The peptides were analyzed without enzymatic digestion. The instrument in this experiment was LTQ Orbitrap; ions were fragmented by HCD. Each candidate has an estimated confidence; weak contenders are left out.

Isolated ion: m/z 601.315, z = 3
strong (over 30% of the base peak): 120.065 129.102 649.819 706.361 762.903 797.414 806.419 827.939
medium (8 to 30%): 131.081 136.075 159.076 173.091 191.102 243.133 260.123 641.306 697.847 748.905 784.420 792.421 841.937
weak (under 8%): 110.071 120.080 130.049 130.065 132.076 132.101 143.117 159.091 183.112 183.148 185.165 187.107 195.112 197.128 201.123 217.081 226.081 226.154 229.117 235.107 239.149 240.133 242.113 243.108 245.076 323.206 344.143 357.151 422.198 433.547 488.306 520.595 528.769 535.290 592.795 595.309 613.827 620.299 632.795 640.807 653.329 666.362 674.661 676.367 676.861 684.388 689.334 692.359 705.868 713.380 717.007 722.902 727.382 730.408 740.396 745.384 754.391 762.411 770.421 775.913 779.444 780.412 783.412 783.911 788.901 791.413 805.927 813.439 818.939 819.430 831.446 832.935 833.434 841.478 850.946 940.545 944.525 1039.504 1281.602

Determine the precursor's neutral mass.
The m/z less the proton mass (1.00728), all multiplied by 3, is 1800.923 Da.

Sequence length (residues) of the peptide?
The peptide has 15 residues.

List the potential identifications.
NQNIRTWRNDLISAT 0.99

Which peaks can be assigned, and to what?
- 120.065: y1
- 131.081: int SA-CO
- 159.076: int SA
- 159.091: imm. W
- 173.091: y2-H2O
- 183.112: int IS-H2O
- 191.102: y2
- 201.123: int IS
- 226.081: b2-NH3
- 229.117: int DL
- 243.108: b2
- 260.123: y3-H2O
- 357.151: b3
- 595.309: p-H2O(3+)
- 640.807: b10-H2O(2+)
- 641.306: b10-NH3(2+)
- 649.819: b10(2+)
- 697.847: b11-NH3(2+)
- 706.361: b11(2+)
- 727.382: b6
- 754.391: b12-NH3(2+)
- 762.903: b12(2+)
- 780.412: y13(2+)
- 797.414: b13-H2O(2+)
- 806.419: b13(2+)
- 832.935: b14-H2O(2+)
- 833.434: b14-H2O(2+) 13C
- 841.937: b14(2+)
- 1281.602: b10-NH3

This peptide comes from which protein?
Inter-alpha-trypsin inhibitor heavy chain H2 (ITIH2, P19823), residues 352 to 366.

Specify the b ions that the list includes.
b2, b3, b6, b10, b11, b12, b13 and b14.

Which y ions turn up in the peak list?
y1, y2 and y13.